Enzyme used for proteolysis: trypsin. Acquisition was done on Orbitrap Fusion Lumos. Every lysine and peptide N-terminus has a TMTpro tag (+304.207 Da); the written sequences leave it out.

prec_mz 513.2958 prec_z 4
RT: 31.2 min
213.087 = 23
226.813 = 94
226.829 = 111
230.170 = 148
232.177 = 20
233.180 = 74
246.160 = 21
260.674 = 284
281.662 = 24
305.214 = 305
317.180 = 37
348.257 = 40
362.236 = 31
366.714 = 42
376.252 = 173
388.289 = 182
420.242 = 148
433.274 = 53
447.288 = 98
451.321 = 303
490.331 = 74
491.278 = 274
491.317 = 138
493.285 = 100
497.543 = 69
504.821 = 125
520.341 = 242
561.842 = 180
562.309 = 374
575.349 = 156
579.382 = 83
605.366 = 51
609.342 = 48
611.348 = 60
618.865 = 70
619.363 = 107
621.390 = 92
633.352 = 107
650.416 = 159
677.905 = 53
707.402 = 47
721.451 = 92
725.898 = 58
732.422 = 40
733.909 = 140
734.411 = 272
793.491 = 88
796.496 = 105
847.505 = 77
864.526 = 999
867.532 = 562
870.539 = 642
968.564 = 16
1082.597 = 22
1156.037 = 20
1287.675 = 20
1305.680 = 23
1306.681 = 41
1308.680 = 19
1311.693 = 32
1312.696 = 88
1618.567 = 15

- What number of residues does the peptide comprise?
  The peptide is 13 residues long.

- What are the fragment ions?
  451.321 y1; 376.252 b1; 447.288 b2; 562.309 b3; 633.352 b4; 707.402 b10^2; 348.257 a1; 305.214 whole tag

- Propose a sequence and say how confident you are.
  AADALRLPDWDAK
Estimated probability: 0.98
Next best: none

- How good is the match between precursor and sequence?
  The theoretical m/z is 513.2949, which gives an error of +1.8 ppm.

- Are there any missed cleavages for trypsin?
  Cleavage did not occur after R6; the total is 1.

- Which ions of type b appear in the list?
  b1, b2, b3, b4 and b10.